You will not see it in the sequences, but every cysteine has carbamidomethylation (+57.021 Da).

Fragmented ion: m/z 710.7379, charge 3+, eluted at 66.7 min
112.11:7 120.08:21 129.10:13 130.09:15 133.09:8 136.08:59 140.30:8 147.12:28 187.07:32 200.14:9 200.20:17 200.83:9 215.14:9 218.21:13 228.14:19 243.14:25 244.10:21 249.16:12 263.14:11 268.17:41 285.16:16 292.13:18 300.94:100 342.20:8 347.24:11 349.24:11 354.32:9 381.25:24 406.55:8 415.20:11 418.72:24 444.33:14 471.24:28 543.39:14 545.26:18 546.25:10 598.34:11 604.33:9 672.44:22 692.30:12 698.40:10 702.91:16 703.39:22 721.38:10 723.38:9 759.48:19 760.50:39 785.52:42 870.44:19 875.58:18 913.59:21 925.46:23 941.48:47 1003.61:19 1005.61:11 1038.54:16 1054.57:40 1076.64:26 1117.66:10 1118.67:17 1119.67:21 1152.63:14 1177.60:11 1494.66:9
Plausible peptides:
- N(+0.98)TRLPETGALYQLEVALLK (95%)
Bonds covered: 9 of 18 | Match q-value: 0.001
Ion assignments: 129.10: y1-H2O, 130.09: y1-NH3, 136.08: imm Y, 147.12: y1, 444.33: y4, 471.24: b9^2+, 543.39: y5, 672.44: y6, 721.38: b13-NH3^2+, 785.52: y7, 870.44: b8, 913.59: y8, 941.48: b9, 1054.57: b10, 1076.64: y9

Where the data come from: Sample details: material: bacterial cells; medium: meat simulation medium; time: exponential growth phase. Enzyme used for proteolysis: trypsin. MS2 spectra: HCD, acquired on Q Exactive HF-X.